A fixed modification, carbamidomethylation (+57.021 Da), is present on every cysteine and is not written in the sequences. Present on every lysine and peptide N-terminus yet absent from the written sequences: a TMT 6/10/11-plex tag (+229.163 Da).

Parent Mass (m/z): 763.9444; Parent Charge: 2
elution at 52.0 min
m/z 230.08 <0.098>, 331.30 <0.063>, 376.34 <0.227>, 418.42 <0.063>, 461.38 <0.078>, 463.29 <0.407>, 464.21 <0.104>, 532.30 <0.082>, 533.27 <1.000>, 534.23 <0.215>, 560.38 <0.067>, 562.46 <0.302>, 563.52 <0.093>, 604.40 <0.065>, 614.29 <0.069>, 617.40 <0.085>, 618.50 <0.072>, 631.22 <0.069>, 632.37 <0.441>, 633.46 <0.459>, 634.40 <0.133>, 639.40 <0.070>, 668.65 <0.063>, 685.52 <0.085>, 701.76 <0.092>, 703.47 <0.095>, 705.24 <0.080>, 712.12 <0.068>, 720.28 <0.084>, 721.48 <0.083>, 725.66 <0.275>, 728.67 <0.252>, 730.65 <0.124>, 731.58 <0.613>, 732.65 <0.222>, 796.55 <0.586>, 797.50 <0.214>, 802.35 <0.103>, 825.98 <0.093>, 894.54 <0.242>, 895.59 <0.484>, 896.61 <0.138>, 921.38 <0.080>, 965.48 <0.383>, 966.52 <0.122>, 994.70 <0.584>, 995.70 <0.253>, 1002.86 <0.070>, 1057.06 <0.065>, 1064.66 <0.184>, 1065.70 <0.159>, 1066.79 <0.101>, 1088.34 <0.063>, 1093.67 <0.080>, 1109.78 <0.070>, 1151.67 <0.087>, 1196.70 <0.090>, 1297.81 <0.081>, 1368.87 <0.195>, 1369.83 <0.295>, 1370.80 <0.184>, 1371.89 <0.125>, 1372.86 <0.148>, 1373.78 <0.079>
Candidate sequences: {"TSDVVYAVSK": "almost certain, 99%"}
Explained intensity: 68%
Bond coverage: 9 of 9
Measured neutral mass: 1525.874 Da
Stretches of unproven order: none
Marked peaks:
376.34	y1
463.29	y2
562.46	y3
633.46	y4
796.55	y5
895.59	y6
994.70	y7
1109.78	y8
1196.70	y9
331.30	b1
418.42	b2
533.27	b3
632.37	b4
731.58	b5
894.54	b6
965.48	b7
1064.66	b8
1151.67	b9
614.29	b4-H2O
604.40	a4
703.47	a5
464.21	y2 isotope
534.23	b3 isotope
563.52	y3 isotope
634.40	y4 isotope
732.65	b5 isotope
797.50	y5 isotope
896.61	y6 isotope
966.52	b7 isotope
995.70	y7 isotope

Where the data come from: Sample organism: Pelagomonas calceolata. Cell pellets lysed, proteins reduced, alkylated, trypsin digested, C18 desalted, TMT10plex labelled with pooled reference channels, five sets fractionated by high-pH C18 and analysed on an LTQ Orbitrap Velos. Sample conditions: strain: CCMP1756; material: cells; medium: Aquil synthetic seawater; mixed conditions: iron replete, deplete and resupply at high and low light, day and night, plus pooled reference; fraction: 10. Digestion enzyme: trypsin. Acquired on LTQ Orbitrap Velos with CID. Fragment m/z values are accurate only to about 0.5.